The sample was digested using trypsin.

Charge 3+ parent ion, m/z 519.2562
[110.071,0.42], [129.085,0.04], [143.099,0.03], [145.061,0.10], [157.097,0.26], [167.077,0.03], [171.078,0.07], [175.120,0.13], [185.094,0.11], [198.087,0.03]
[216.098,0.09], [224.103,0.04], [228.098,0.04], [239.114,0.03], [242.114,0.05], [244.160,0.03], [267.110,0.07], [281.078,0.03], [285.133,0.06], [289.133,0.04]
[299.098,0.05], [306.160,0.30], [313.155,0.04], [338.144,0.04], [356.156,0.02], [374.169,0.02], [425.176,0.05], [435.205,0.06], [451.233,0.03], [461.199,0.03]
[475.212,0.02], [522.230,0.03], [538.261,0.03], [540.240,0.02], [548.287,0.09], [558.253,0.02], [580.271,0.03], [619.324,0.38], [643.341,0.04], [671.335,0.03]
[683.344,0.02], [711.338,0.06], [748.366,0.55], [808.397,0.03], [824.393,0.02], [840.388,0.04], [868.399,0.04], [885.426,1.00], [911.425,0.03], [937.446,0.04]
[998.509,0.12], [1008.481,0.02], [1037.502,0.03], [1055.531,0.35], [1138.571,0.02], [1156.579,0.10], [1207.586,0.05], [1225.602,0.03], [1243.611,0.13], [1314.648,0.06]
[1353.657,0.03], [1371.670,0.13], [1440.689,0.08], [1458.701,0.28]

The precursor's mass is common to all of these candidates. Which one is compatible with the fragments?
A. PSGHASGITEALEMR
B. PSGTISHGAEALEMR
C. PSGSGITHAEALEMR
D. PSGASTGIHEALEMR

D. Tally of matched b and y ions: 14 for A, 14 for B, 14 for C and 22 for D.

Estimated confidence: 0.99
What each peak is: 885.426 y7 | 748.366 y6 | 110.071 immonium H | 619.324 y5 | 1055.531 y9 | 306.160 y2 | 1458.701 y14 | 157.097 a2 | 1243.611 y11 | 1371.670 y13 | 175.120 y1 | 998.509 y8 | 185.094 b2 | 1156.579 y10 | 145.061 internal-SG | 216.098 internal-SGA | 548.287 y4 | 1440.689 y14-H2O | 267.110 internal-HE | 1314.648 y12 | 435.205 y3 | 242.114 b3 | 224.103 b3-H2O | 289.133 y2-NH3 | 937.446 b10 | 338.144 internal-HEA | 313.155 b4 | 868.399 y7-NH3 | 643.341 a8 | 1225.602 y11-H2O | 451.233 internal-IHEA | 808.397 b9 | 1353.657 y13-H2O | 198.087 internal-SGA-H2O | 239.114 internal-HE-CO | 671.335 b8 | 1138.571 y10-H2O | 558.253 b7 | 540.240 b7-H2O | 1008.481 b11